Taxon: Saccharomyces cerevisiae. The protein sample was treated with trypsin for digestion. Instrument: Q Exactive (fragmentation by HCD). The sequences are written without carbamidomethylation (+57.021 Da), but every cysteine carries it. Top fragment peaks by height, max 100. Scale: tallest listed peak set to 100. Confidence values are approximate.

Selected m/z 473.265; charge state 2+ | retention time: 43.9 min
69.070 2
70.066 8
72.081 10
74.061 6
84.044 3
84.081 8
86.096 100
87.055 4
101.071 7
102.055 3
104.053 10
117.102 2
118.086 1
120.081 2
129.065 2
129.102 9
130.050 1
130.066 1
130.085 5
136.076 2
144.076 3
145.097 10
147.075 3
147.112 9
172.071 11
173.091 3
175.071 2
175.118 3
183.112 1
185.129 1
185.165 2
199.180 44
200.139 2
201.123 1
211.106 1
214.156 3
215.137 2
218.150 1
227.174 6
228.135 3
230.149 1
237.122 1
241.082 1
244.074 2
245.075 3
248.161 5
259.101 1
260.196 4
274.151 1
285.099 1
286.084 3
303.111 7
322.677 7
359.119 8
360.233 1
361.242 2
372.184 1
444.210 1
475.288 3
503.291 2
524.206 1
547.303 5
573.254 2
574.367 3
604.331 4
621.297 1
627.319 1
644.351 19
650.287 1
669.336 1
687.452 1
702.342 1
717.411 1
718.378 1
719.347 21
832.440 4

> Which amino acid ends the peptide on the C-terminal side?
Lysine, K.

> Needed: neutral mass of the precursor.
944.515 Da [(m/z − 1.00728) × 2].

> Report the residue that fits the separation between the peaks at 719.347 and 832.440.
Gap of 113.093 observed, consistent with residue mass 113.084 for leucine or isoleucine (L/I).

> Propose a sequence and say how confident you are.
LIDENLTK
Reliability: 99%

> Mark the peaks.
74.061 = immonium T, 84.044 = immonium E-H2O, 84.081 = immonium K-NH3, 86.096 = immonium L/I, 87.055 = immonium N, 102.055 = immonium E, 129.102 = y1-H2O, 130.085 = y1-NH3, 147.112 = y1, 199.180 = a2, 200.139 = int(NL-CO), 215.137 = int(LT), 227.174 = b2, 228.135 = int(NL), 230.149 = y2-H2O, 245.075 = int(DE), 248.161 = y2, 359.119 = int(DEN), 361.242 = y3, 475.288 = y4, 604.331 = y5, 702.342 = y6-NH3, 719.347 = y6, 832.440 = y7

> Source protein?
Glutamate decarboxylase (GAD1, Q04792), residues 105 to 112.